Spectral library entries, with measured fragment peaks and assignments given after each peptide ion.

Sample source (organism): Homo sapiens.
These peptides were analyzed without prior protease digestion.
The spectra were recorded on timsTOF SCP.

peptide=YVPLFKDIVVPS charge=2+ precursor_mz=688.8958
- 203.105:5 y2
- 235.147:3 a2
- 263.143:1 b2
- 302.175:4 y3
- 330.130:1
- 401.232:1
- 427.253:1 internal DIVV
- 442.512:2
- 456.286:2 internal KDIV
- 486.311:2 internal PLFK
- 505.311:2
- 538.821:1
- 555.355:3
- 574.341:1
- 589.758:1
- 594.821:2
- 595.905:1
- 601.339:1 internal PLFKD
- 620.351:3 b5
- 632.664:2
- 656.157:2
- 660.879:1
- 667.251:2
- 672.113:1
- 677.242:1
- 679.710:1
- 679.843:2
- 687.220:3
- 702.416:3
- 714.419:4 internal PLFKDI
- 734.167:2
- 739.018:2
- 746.507:2
- 750.414:2
- 755.310:1
- 763.790:1
- 766.155:1
- 784.879:1
- 793.951:1
- 805.246:1
- 813.495:13
- 815.504:2
- 855.438:1
- 884.554:2
- 904.524:4 y8
- 912.563:55
- 942.429:1
- 976.555:3 b8
- 1006.186:1
- 1010.605:4
- 1075.638:17 b9
- 1096.641:3 y10-H2O
- 1114.661:100 y10
- 1174.708:36 b10
- 1190.394:2
- 1339.692:3
- 1359.607:3
- 1375.625:11
- 1377.650:33
- 1378.183:6
Match probability: 99%

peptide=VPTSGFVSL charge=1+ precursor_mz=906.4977
- 286.142:4 internal PTS
- 300.142:4
- 327.170:5
- 343.163:4 internal PTSG
- 358.184:4
- 367.199:7 b4-H2O
- 373.204:3
- 385.214:3 b4
- 389.229:4
- 391.203:9 internal SGFV
- 398.208:12
- 400.222:7
- 416.215:13
- 424.188:3
- 430.171:4
- 442.231:12 b5
- 446.203:4
- 454.239:8
- 460.234:4
- 462.238:13
- 470.250:3
- 472.223:10
- 486.264:5
- 489.243:3
- 490.233:42 internal PTSGF
- 492.248:3
- 496.262:3
- 502.246:4
- 543.307:5
- 561.305:40 a6
- 571.287:4 b6-H2O
- 572.290:8
- 575.272:6
- 585.288:5
- 589.299:99 b6
- 591.307:10
- 603.274:5
- 609.318:4
- 611.303:4
- 642.297:7
- 644.336:3
- 655.294:4
- 658.315:10
- 660.349:28
- 662.358:4
- 676.339:9
- 688.369:100 b7
- 690.370:4
- 692.366:3 y7-H2O
- 702.347:4
- 742.390:5
- 747.313:4
- 747.404:4 a8
- 757.384:23 b8-H2O
- 774.357:4
- 775.402:19 b8
- 789.428:6
- 793.406:12
- 807.429:30 y8
- 843.412:3
- 860.447:5
- 870.449:7
- 879.572:5
- 888.486:16 precursor-H2O
Match probability: 99%